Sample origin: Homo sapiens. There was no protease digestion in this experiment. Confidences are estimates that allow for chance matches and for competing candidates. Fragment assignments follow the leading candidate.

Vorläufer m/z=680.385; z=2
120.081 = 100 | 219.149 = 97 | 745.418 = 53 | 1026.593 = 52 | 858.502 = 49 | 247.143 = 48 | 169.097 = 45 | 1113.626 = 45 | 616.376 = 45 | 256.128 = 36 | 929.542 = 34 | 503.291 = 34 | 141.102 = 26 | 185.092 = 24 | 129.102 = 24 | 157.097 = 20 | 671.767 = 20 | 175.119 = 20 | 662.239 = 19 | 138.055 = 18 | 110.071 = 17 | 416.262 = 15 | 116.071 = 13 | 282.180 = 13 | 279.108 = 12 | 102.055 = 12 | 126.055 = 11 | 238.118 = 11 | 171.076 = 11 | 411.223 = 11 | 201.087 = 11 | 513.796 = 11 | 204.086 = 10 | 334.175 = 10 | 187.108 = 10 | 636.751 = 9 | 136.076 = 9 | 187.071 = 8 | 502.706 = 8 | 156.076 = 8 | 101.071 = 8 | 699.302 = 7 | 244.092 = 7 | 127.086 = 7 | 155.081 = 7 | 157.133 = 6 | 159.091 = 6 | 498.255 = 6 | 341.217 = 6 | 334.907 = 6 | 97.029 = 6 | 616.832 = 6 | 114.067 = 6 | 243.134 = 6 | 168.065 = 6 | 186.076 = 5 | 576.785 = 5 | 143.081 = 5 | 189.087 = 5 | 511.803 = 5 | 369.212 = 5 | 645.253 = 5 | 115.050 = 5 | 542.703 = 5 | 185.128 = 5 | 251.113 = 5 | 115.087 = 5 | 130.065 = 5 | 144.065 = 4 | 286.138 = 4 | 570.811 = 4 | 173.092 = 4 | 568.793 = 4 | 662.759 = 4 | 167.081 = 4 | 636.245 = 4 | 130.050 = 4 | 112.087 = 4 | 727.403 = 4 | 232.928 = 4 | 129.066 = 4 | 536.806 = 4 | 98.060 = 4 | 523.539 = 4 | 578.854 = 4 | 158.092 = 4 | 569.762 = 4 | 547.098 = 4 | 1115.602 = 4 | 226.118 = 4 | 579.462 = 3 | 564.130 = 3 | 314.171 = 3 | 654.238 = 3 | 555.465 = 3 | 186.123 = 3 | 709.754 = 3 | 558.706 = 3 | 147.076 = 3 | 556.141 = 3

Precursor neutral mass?
The value is 1358.755 Da, the product of (m/z − 1.00728) and 2.

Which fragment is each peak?
175.119 y1 +R; 416.262 y4 +GAL; 503.291 y5 +S; 616.376 y6 +L; 745.418 y7 +E; 858.502 y8 +L; 929.542 y9 +A; 1026.593 y10 +P; 513.796 y10++; 1113.626 y11 +S; 247.143 b2 +FV; 334.175 b3 +S; 158.092 y1-NH3; 727.403 y7-H2O; 219.149 a2; 101.071 internal GA-CO; 129.066 internal GA; 141.102 internal PA-CO; 157.097 internal SP-CO; 157.133 internal AL-CO; 167.081 internal SP-H2O; 169.097 internal PA; 185.092 internal SP; 185.128 internal AL; 187.108 internal VS; 238.118 internal SPA-H2O; 243.134 internal LE; 256.128 internal SPA; 282.180 internal PAL; 314.171 internal ALE; 369.212 internal SPAL; 411.223 internal PALE; 102.055 imm E; 112.087 imm R-NH3; 120.081 imm F

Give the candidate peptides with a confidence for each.
FVSPALELSGALR
Confidence: high, 99%
Other candidates: nothing close

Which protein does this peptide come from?
Nidogen-1 (NID1, P14543), residues 52 to 64.

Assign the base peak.
Ion imm F is the peak at m/z 120.081: the immonium ion of phenylalanine.

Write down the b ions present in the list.
b2 and b3.

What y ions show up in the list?
y1, y4, y5, y6, y7, y8, y9, y10 and y11.